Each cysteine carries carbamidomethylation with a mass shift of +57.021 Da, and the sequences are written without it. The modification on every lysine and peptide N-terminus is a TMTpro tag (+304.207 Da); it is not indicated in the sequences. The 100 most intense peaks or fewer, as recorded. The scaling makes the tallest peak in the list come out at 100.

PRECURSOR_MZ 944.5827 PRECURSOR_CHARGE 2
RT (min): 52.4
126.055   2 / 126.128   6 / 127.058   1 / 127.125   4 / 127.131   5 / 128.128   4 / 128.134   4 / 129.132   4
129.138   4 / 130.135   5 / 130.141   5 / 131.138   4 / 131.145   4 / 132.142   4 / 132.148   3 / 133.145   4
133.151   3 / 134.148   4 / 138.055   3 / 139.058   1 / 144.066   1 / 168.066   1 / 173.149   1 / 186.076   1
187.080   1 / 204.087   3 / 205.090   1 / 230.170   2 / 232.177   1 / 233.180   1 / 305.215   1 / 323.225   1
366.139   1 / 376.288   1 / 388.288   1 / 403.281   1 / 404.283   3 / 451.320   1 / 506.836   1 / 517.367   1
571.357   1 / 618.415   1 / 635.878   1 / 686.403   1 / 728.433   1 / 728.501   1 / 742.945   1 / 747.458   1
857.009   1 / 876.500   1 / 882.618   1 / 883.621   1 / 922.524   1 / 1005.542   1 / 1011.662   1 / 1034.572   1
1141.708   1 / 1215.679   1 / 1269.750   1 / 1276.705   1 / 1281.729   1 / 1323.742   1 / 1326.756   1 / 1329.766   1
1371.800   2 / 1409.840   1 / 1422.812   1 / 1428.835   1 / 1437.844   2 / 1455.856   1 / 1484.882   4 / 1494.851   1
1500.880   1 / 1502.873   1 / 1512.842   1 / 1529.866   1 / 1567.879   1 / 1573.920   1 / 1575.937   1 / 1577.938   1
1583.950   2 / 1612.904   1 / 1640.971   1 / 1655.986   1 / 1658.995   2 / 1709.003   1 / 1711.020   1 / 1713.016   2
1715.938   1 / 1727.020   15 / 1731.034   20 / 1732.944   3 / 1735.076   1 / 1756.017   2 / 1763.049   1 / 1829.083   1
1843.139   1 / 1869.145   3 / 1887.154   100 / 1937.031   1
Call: VLTEEEKK, 90%
Molecular formula: C66[13C]21H149N13[15N]6O25
Calculated monoisotopic mass: 1887.1499 Da
Error: +0.5 ppm
Bonds covered: 7 of 7
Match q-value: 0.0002
Protein's organism: Rattus norvegicus
Residues the ladder does not order: none
Fragment ions:
tag reporter: 126.13
tag reporter: 127.13
tag reporter: 127.13
tag reporter: 128.13
tag reporter: 128.13
tag reporter: 129.13
tag reporter: 129.14
tag reporter: 130.14
tag reporter: 130.14
tag reporter: 131.14
tag reporter: 131.15
tag reporter: 132.14
tag reporter: 132.15
tag reporter: 133.15
tag reporter: 133.15
tag reporter: 134.15
cleaved tag: 305.22
a1: 376.29
b1: 404.28
y1: 451.32
b2: 517.37
y4 2+: 571.36
b3: 618.42
y5 2+: 635.88
y6 2+: 686.40
y7 2+: 742.95
b4: 747.46
b5: 876.50
y2: 883.62
b6: 1005.54
y4: 1141.71
y6: 1371.80
a7: 1409.84
b7: 1437.84
y7: 1484.88

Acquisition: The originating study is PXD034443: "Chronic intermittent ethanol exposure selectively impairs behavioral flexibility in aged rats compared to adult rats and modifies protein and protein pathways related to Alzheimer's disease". The biological source of the sample is Rattus norvegicus. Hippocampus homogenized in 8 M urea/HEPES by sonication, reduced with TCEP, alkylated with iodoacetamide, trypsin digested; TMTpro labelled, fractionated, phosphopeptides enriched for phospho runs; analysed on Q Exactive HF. Sample conditions: material: hippocampus; time: young adult (8 weeks old at start); tmt mix: ethanol gavage and water gavage rats; fraction: 3. Proteins were cut into peptides with trypsin. The experiment used Q Exactive HF as its mass spectrometer.